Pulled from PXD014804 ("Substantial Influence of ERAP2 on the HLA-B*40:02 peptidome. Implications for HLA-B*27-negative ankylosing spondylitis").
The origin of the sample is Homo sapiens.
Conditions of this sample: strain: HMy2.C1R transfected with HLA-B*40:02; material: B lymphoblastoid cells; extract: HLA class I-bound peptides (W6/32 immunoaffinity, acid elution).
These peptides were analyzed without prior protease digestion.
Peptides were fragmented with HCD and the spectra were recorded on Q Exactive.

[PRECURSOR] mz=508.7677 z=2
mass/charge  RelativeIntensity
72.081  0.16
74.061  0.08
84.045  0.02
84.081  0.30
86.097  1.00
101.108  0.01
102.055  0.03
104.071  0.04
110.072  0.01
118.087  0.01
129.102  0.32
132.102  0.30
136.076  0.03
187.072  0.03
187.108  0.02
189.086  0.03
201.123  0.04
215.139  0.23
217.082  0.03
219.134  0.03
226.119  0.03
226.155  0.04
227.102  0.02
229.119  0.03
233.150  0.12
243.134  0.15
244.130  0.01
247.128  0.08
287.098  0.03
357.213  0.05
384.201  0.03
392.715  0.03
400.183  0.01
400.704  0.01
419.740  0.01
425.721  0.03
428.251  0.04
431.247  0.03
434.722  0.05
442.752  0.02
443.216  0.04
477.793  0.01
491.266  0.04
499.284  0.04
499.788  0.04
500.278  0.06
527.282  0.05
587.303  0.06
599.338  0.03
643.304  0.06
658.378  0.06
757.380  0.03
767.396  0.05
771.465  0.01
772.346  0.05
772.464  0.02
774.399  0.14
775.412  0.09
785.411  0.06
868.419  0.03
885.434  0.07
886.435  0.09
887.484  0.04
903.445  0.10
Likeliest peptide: IEKEVGNDL
Confidence: 99%
Other possibilities: nothing close
Modifications: none
Molecular formula: C43H73N11O17
Precursor mass error: +2.2 ppm
Explained intensity: 61%
Backbone bonds with an ion: 6 of 8
From protein: RAD50-interacting protein 1 (RINT1, Q6NUQ1)
Residues: 60-68
Protein's organism: Homo sapiens
Observed mass: 1015.521 Da
Residues whose order the peaks leave open: K3-E4, G6-N7
Matched peaks: Imm-V at 72.081, Imm-E-H2O at 84.045, Imm-K-NH3 at 84.081, Imm-L/I at 86.097, Imm-K at 101.108, Imm-E at 102.055, y1 at 132.102, a2 at 215.139, y2-H2O at 229.119, b2 at 243.134, y2 at 247.128, int GND at 287.098, int KEV at 357.213, y4-H2O at 400.183, b8++ at 443.216, b4 at 500.278, b5 at 599.338, y7-NH3 at 757.380, y7 at 774.399, b8-NH3 at 868.419, b8 at 885.434, y8 at 903.445